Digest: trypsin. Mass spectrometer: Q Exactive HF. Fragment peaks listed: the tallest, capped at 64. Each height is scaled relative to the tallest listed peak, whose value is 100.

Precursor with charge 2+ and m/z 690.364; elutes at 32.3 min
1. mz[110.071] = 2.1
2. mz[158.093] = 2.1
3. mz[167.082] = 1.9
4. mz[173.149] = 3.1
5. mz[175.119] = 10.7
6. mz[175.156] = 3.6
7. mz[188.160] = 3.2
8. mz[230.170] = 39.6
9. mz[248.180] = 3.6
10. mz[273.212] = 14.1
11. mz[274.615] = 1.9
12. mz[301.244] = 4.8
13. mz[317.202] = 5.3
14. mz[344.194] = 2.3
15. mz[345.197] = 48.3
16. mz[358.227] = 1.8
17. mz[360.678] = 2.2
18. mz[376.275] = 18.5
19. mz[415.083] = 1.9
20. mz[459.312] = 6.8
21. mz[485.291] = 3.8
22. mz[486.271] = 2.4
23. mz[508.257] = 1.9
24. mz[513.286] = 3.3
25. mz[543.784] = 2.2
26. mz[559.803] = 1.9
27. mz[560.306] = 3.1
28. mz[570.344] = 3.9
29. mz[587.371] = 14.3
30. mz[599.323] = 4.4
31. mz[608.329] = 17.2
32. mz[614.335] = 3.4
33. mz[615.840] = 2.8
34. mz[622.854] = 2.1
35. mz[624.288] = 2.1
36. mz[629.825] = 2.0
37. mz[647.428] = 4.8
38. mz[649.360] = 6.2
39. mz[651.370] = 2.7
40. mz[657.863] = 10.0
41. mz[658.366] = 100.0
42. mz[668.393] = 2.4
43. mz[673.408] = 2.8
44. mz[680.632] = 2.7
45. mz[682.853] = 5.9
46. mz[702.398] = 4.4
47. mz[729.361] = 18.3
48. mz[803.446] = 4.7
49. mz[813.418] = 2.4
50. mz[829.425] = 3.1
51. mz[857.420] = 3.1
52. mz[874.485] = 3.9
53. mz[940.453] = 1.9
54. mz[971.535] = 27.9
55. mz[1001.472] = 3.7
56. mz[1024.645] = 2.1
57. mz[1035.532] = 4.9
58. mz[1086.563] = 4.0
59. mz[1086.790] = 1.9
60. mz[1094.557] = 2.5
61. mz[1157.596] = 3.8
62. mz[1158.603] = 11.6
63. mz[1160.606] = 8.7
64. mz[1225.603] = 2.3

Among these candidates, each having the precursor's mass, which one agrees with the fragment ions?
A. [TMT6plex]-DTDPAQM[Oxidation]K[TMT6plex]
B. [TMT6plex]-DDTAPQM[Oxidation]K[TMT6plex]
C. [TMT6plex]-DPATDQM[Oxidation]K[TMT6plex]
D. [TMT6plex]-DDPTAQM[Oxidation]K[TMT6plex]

C; [TMT6plex]-DPATDQM[Oxidation]K[TMT6plex]. b and y ions with a match: 6 for A, 6 for B, 8 for C and 6 for D.

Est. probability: 0.99
Assigned peaks: 230.17 -> whole tag, 317.20 -> a1, 345.20 -> b1, 376.28 -> y1, 459.31 -> y2-CH4SO, 485.29 -> a3, 513.29 -> b3, 587.37 -> y3-CH4SO, 614.34 -> b4, 651.37 -> y3, 658.37 -> p-CH4SO++, 702.40 -> y4-CH4SO, 729.36 -> b5, 803.45 -> y5-CH4SO, 829.43 -> a6, 857.42 -> b6, 874.49 -> y6-CH4SO, 940.45 -> b7-CH4SO, 971.54 -> y7-CH4SO, 1035.53 -> y7